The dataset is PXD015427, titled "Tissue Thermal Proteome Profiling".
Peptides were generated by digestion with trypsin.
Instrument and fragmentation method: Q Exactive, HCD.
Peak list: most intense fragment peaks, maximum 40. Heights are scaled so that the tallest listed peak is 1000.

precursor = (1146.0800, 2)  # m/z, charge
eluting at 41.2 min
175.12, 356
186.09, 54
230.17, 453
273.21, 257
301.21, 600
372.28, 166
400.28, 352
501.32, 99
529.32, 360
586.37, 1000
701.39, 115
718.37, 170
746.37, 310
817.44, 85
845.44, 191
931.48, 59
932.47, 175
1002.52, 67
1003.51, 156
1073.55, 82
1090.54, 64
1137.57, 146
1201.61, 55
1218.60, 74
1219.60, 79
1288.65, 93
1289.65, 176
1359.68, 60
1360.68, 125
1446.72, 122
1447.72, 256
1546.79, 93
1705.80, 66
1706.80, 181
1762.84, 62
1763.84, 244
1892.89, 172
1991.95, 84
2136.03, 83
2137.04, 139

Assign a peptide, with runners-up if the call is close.
(tmt)-AVEGC(cam)VSASQAATEDGQLLR [99%]

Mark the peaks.
175.12 y(1) | 186.09 int(GQ) | 230.17 tag ion | 273.21 a(1) | 301.21 b(1) | 372.28 a(2) | 400.28 b(2) | 501.32 a(3) | 529.32 b(3) | 586.37 y(5) | 701.39 y(6) | 718.37 a(5) | 746.37 b(5) | 817.44 a(6) | 845.44 b(6) | 931.48 y(8) | 932.47 b(7) | 1002.52 y(9) | 1003.51 b(8) | 1073.55 y(10) | 1090.54 b(9) | 1137.57 p-NH3^2 | 1218.60 b(10) | 1219.60 b(10) M+1 | 1288.65 y(12) | 1289.65 b(11) | 1359.68 y(13) | 1360.68 b(12) | 1446.72 y(14) | 1705.80 b(15)

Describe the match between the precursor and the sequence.
Error +1.2 ppm vs. calculated m/z 1146.0786.